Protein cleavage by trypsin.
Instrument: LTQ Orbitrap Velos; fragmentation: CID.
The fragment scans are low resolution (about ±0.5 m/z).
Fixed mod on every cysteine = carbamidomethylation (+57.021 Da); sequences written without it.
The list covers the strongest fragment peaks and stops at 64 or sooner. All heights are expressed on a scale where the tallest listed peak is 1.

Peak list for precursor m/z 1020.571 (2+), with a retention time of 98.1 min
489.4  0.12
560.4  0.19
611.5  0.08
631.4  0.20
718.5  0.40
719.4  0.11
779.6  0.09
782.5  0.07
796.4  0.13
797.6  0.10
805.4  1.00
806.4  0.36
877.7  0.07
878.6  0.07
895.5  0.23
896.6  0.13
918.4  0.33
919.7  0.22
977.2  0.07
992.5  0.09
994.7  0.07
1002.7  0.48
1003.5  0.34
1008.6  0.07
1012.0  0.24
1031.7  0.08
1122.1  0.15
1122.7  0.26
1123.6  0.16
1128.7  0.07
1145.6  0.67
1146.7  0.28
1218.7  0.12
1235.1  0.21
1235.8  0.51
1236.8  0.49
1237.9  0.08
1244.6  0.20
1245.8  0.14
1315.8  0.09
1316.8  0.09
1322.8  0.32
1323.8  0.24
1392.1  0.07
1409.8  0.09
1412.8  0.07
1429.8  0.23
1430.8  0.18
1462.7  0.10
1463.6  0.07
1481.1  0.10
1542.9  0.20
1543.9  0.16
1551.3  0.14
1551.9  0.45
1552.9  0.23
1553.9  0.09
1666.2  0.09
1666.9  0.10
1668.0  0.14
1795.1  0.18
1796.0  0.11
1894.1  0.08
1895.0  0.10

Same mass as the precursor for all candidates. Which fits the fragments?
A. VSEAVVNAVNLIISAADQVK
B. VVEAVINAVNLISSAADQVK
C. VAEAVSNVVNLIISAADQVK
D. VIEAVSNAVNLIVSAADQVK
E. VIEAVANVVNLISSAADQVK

Final answer: B, VVEAVINAVNLISSAADQVK. Matched b and y ions: 11 for A, 24 for B, 11 for C, 11 for D and 20 for E.

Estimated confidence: 0.99
Assignments:
  805.4 y8
  1145.6 y11
  1235.8 b12
  1236.8 b12 isotope
  1551.9 b16
  718.5 y7
  806.4 y8 isotope
  918.4 y9
  1322.8 b13
  1146.7 y11 isotope
  1122.7 b11
  1323.8 b13 isotope
  895.5 b9
  1552.9 b16 isotope
  1429.8 y14
  1542.9 y15
  631.4 y6
  1244.6 y12
  560.4 y5
  1795.1 b18
  1430.8 y14 isotope
  1123.6 b11 isotope
  1543.9 y15 isotope
  1245.8 y12 isotope
  896.6 b9 isotope
  796.4 b8
  1218.7 b12-NH3
  489.4 y4
  1796.0 b18 isotope
  719.4 y7 isotope
  1666.9 b17
  1895.0 b19 isotope
  779.6 b8-NH3
  1409.8 b14
  992.5 b10-NH3
  1316.8 y13 isotope
  1315.8 y13
  1031.7 y10
  1894.1 b19
  611.5 b6
  1412.8 y14-NH3
  1128.7 y11-NH3
  878.6 b9-NH3
  877.7 b9-H2O